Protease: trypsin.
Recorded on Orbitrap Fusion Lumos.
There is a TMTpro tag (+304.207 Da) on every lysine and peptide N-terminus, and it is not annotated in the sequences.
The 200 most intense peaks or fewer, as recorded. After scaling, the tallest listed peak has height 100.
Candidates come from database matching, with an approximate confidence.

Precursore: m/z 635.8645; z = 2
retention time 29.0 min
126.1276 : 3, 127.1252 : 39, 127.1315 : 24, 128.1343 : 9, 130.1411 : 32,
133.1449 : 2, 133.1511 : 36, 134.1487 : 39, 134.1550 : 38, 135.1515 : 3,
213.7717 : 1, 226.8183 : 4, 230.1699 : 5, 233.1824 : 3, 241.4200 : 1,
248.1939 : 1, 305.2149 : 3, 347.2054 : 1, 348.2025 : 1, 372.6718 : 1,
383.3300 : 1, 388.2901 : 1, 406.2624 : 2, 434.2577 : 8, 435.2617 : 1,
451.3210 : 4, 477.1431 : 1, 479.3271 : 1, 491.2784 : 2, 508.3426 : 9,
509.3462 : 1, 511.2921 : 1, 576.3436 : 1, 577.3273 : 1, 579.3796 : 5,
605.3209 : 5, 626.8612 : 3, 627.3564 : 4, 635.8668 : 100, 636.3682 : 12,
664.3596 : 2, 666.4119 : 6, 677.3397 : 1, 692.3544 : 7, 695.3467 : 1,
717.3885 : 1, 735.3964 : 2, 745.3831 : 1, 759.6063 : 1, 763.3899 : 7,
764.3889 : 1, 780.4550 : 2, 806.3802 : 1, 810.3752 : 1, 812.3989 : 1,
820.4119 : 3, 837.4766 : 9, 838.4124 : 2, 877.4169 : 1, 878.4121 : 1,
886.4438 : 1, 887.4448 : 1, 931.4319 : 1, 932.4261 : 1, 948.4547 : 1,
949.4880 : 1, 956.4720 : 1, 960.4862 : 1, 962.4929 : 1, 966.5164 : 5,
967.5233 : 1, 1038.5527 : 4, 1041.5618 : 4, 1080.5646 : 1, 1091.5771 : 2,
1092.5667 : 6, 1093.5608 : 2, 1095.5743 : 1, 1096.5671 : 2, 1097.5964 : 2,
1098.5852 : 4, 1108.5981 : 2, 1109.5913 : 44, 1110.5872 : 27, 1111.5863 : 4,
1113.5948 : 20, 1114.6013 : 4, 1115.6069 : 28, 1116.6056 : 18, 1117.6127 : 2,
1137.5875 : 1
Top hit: EGNSAGK (99%)
Modifications: only the fixed ones
Molecular formula: C41[13C]14H93N11[15N]4O18
Calculated mass: 1269.7174 Da
Mass error: -2.3 ppm
Cleavages seen: 6 of 6
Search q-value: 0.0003
Precursor neutral mass: 1269.714 Da
Annotated peaks:
* 451.3210 = y1
* 508.3426 = y2
* 579.3796 = y3
* 666.4119 = y4
* 780.4550 = y5
* 837.4766 = y6
* 434.2577 = b1
* 491.2784 = b2
* 605.3209 = b3
* 692.3544 = b4
* 763.3899 = b5
* 820.4119 = b6
* 745.3831 = b5-18
* 406.2624 = a1
* 577.3273 = a3
* 664.3596 = a4
* 735.3964 = a5
* 626.8612 = parent-18^2
* 627.3564 = parent-17^2
* 635.8668 = parent^2
* 305.2149 = cleaved tag
* 126.1276 = reporter ion
* 127.1252 = reporter ion
* 127.1315 = reporter ion
* 128.1343 = reporter ion
* 130.1411 = reporter ion
* 133.1449 = reporter ion
* 133.1511 = reporter ion
* 134.1487 = reporter ion
* 134.1550 = reporter ion
* 135.1515 = reporter ion
* 435.2617 = b1 isotope
* 509.3462 = y2 isotope
* 636.3682 = parent^2 isotope
* 764.3889 = b5 isotope